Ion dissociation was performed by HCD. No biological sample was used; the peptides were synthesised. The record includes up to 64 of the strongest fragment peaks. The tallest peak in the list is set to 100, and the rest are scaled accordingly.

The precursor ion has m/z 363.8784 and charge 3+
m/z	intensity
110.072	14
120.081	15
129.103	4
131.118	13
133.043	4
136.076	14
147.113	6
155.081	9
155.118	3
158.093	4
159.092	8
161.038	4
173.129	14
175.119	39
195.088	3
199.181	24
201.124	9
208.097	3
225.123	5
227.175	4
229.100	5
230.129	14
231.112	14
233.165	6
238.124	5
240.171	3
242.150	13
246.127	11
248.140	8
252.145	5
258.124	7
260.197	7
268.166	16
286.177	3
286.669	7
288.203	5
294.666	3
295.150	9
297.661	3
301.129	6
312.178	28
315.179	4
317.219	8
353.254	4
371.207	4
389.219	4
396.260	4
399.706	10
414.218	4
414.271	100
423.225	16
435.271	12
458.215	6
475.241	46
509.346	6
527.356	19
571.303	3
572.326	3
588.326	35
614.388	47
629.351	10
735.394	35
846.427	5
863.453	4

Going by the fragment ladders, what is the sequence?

At charge 3+, a precursor m/z of 363.8784 gives a neutral mass of 1088.613 Da.

y ladder as read from the C-terminus, with water plus a proton (19.018) as the base:
y1 175.119: +156.101 = R
y2 312.178: +137.059 = H
y3 475.241: +163.063 = Y
y4 588.326: +113.085 = L/I
y5 735.394: +147.068 = F
y6 863.453: +128.059 = Q
Beyond the last y ion, up to the whole peptide (MH+): 226.17 = possibly L/I + L/I

From these steps alone: [226.17 Da]QFLYHR. Leu and Ile weigh the same, so both are written L.

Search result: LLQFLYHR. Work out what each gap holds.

The gap of 226.17 is LL, calculated 226.168.
Whole peptide: calculated 1088.613 Da, measured 1088.613.

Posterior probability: 99%
Assignments:
175.119 → y1
312.178 → y2
475.241 → y3
238.124 → y3^2+
588.326 → y4
294.666 → y4^2+
735.394 → y5
863.453 → y6
227.175 → b2
158.093 → y1-NH3
295.150 → y2-NH3
458.215 → y3-NH3
571.303 → y4-NH3
846.427 → y6-NH3
199.181 → a2
389.219 → internal LQF
110.072 → imm. H
120.081 → imm. F
136.076 → imm. Y